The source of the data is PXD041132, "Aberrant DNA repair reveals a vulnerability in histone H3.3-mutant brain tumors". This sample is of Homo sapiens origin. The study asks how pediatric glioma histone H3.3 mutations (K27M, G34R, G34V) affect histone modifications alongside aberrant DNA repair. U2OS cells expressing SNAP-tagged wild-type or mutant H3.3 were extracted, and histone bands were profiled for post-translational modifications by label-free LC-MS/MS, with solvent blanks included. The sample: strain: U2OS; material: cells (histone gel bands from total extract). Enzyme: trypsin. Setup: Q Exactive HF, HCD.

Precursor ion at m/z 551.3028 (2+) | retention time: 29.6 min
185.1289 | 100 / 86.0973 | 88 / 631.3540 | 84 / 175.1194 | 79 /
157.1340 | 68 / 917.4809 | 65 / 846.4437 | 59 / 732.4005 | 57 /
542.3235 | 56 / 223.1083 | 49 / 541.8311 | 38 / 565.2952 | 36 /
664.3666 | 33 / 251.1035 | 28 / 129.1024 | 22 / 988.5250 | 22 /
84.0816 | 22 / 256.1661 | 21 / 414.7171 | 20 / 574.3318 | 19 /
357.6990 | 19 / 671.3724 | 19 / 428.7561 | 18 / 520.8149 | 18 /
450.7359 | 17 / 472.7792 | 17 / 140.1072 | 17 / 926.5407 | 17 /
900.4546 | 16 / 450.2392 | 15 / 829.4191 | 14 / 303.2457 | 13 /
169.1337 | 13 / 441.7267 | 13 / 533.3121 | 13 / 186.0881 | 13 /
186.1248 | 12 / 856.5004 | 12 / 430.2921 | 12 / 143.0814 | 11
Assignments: [(86.0973, "imm(L/I)"), (143.0814, "internal AA"), (157.1340, "a2"), (175.1194, "y1"), (185.1289, "b2"), (186.0881, "internal AN"), (256.1661, "b3"), (357.6990, "y6-H2O²⁺"), (414.7171, "y7-H2O²⁺"), (450.2392, "y8-H2O²⁺"), (450.7359, "y8-NH3²⁺"), (574.3318, "y4"), (631.3540, "y5"), (732.4005, "y6"), (829.4191, "y7-NH3"), (846.4437, "y7"), (900.4546, "y8-NH3"), (917.4809, "y8"), (988.5250, "y9")]
Sequence: LAANTGSK[+56.0262]QR
Confidence: highly likely, 90%
Calculated mass: 1100.5938 Da
Precursor mass error: -2.5 ppm
Intensity explained: 62%
Cleavages seen: 7 of 9
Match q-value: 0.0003
Source protein: Dimethyladenosine transferase 1, mitochondrial (TFB1M, Q8WVM0)
Observed mass: 1100.591 Da